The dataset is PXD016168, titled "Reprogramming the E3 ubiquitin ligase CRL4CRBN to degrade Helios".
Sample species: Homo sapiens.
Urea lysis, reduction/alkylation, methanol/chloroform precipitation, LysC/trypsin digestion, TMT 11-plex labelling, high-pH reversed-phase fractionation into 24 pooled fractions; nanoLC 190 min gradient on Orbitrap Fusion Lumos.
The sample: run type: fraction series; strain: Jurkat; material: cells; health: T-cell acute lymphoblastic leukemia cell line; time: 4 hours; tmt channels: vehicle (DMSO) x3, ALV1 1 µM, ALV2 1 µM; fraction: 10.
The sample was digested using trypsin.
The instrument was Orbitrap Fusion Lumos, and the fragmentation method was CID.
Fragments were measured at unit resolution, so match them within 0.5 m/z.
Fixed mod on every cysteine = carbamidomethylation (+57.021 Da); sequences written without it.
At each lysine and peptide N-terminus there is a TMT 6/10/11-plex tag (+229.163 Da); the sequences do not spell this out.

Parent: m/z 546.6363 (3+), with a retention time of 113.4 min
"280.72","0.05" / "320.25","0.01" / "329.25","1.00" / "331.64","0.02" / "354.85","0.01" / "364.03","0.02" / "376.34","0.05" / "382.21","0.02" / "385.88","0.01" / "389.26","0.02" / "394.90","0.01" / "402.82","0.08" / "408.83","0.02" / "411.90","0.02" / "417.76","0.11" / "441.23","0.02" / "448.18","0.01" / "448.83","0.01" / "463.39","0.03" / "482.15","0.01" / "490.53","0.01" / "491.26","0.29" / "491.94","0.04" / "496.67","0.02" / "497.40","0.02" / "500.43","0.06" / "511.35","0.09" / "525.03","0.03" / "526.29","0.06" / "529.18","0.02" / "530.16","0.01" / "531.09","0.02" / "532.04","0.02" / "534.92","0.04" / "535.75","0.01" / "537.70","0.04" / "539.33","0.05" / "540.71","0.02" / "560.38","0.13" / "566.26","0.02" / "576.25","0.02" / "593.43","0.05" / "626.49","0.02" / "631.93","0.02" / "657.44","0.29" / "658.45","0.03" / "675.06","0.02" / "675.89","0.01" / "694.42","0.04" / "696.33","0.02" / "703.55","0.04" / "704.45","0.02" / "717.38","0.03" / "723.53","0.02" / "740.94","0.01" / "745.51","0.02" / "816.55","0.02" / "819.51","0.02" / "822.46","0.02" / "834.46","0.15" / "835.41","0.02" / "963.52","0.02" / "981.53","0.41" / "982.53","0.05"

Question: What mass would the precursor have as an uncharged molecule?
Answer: From (m/z − 1.00728) × 3 we get 1636.887 Da.

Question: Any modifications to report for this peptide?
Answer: No, there is none to report.

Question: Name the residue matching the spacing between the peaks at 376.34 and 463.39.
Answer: That is a gap of 87.05, so it matches serine (S) (residue mass 87.03).

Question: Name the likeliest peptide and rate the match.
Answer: DAFEAAFPPSK (confidence 0.99)

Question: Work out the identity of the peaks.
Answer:
mz,ion
329.25,y4^2
981.53,b7
657.44,y4
491.26,b7^2
834.46,b6
560.38,y3
417.76,b6^2
402.82,y5^2
280.72,y3^2
982.53,b7 M+1
376.34,y1
463.39,y2
658.45,y4 M+1
408.83,b6-H2O^2
835.41,b6 M+1

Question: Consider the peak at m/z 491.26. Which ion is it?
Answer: It is b7^2 at m/z 491.26: the first 7 residues (DAFEAAF), charge 2+.

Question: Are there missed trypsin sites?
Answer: The peptide contains none.

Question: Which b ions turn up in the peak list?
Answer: b6 and b7.